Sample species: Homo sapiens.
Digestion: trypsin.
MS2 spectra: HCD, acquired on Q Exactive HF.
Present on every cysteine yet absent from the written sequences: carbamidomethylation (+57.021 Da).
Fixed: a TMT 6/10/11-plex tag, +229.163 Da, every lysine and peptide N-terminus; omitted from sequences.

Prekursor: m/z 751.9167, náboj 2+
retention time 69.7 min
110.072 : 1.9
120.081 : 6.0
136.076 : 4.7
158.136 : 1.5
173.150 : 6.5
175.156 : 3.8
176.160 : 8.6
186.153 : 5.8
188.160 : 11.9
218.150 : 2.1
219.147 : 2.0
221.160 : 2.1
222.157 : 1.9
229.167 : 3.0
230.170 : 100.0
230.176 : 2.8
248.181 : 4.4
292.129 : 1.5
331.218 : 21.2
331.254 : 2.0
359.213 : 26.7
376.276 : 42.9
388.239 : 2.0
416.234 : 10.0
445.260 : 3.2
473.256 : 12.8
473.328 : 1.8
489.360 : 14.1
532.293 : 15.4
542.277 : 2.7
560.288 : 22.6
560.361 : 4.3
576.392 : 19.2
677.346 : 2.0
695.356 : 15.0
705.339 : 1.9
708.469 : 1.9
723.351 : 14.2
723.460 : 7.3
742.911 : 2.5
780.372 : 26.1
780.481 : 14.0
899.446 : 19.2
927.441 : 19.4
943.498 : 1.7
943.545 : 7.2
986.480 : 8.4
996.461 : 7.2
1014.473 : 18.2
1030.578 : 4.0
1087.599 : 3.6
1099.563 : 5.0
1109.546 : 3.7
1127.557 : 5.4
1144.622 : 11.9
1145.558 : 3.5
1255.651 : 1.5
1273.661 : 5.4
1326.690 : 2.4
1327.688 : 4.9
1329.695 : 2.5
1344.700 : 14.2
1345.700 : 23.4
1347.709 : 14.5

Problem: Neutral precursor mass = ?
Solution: Applying (m/z − 1.00728) × 2 yields 1501.819 Da.

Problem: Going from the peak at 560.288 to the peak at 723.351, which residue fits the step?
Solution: Gap of 163.063 observed, consistent with residue mass 163.063 for tyrosine (Y).

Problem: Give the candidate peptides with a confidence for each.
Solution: EGGSYGFSLK, 0.99

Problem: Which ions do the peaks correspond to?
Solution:
ion	m/z
Imm-F	120.081
Imm-Y	136.076
intact tag	230.170
GFS internal	292.129
a1	331.218
b1	359.213
y1	376.276
a2	388.239
b2	416.234
a3	445.260
b3	473.256
y2	489.360
a4	532.293
b4-H2O	542.277
b4	560.288
y3	576.392
a5	695.356
b5-H2O	705.339
b5	723.351
y4	723.460
precursor-H2O++	742.911
b6	780.372
y5	780.481
a7	899.446
b7	927.441
y6	943.545
a8	986.480
b8-H2O	996.461
b8	1014.473
y7	1030.578
y8	1087.599
a9	1099.563
b9-H2O	1109.546
b9	1127.557
y9	1144.622

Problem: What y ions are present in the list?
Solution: y1, y2, y3, y4, y5, y6, y7, y8 and y9.

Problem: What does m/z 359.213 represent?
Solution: m/z 359.213 is assigned as b1, that is, the first residue (E), charge 1+.

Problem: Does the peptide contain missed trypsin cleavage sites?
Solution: It has none.

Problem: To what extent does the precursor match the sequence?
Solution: Calc. m/z 751.9164, error +0.4 ppm.